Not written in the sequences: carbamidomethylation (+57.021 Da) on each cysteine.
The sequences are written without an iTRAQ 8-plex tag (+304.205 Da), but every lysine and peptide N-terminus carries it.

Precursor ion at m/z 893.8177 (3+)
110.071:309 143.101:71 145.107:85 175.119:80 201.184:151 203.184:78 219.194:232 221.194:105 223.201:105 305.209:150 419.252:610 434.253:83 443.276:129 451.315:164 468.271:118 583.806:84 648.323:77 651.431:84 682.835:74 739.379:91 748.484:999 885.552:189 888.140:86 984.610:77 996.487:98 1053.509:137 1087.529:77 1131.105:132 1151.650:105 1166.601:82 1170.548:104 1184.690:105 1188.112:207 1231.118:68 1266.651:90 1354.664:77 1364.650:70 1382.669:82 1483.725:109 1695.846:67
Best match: NPTTYDGLESIAEVHPSIK (prob. 99%)
Molecular formula: C105[13C]14H191N29[15N]2O38; Calculated mass: 2678.4377 Da; Error: -2.4 ppm; Bonds covered: 11 of 18; Species: Phaeodactylum tricornutum; Precursor neutral mass: 2678.431 Da; Stretches of unproven order: P2-D6, E9-S10, A12-E13, S17-I18
Peak identities:
110.071 309 immonium H
143.101 71 unknown
145.107 85 unknown
175.119 80 unknown
201.184 151 unknown
203.184 78 unknown
219.194 232 unknown
221.194 105 unknown
223.201 105 unknown
305.209 150 intact tag
419.252 610 b1
434.253 83 unknown
443.276 129 y5++
451.315 164 y1
468.271 118 unknown
583.806 84 unknown
648.323 77 unknown
651.431 84 y3
682.835 74 unknown
739.379 91 unknown
748.484 999 y4
885.552 189 y5
888.140 86 prec-NH3+++
984.610 77 y6
996.487 98 b6
1053.509 137 b7
1087.529 77 unknown
1131.105 132 y18++
1151.650 105 unknown
1166.601 82 b8
1170.548 104 unknown
1184.690 105 y8
1188.112 207 unknown
1231.118 68 unknown
1266.651 90 unknown
1354.664 77 unknown
1364.650 70 b10-H2O
1382.669 82 b10
1483.725 109 unknown
1695.846 67 b13

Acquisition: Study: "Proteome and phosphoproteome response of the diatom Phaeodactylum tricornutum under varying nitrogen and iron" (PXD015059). Source organism: Phaeodactylum tricornutum. Experimental condition: material: cells. Proteolytic enzyme: trypsin. Instrument of acquisition: LTQ Orbitrap Velos.